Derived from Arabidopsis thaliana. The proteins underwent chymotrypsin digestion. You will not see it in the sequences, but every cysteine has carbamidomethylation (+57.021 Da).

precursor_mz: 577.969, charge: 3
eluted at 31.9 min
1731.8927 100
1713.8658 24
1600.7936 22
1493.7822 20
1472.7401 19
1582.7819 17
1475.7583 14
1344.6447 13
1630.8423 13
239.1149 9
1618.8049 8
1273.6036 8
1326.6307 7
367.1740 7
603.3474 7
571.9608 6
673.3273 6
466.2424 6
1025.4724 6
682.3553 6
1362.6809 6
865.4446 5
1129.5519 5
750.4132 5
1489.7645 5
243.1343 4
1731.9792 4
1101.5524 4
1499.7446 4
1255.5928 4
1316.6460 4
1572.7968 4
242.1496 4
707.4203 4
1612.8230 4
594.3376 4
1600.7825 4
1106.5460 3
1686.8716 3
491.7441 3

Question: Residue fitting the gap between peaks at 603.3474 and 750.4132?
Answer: Gap of 147.0658 observed, consistent with residue mass 147.0684 for phenylalanine (F).

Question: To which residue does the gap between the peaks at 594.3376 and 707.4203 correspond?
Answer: They sit 113.0827 apart, and that matches leucine or isoleucine (L/I) (residue mass 113.0841).

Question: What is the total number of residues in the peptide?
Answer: The peptide has 15 residues.

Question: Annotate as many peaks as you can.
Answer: {"239.1149": "b2", "242.1496": "y2-18", "243.1343": "y2-17", "367.1740": "b3", "466.2424": "b4", "491.7441": "b8(2+)", "571.9608": "precursor-18(3+)", "594.3376": "b5", "603.3474": "y6", "707.4203": "b6", "750.4132": "y7", "865.4446": "y8", "1025.4724": "y9", "1101.5524": "a9", "1129.5519": "b9", "1255.5928": "b11-18", "1273.6036": "b11", "1316.6460": "a12", "1326.6307": "b12-18", "1344.6447": "b12", "1472.7401": "b13", "1493.7822": "y13", "1572.7968": "a14", "1582.7819": "b14-18", "1600.7936": "b14", "1612.8230": "y14-18", "1630.8423": "y14", "1731.8927": "precursor"}

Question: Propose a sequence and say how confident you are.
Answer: THQVKICDFGSAKQL
Conf.: secure
Other contenders: n/a

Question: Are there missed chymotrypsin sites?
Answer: Total missed: 1 (after F9).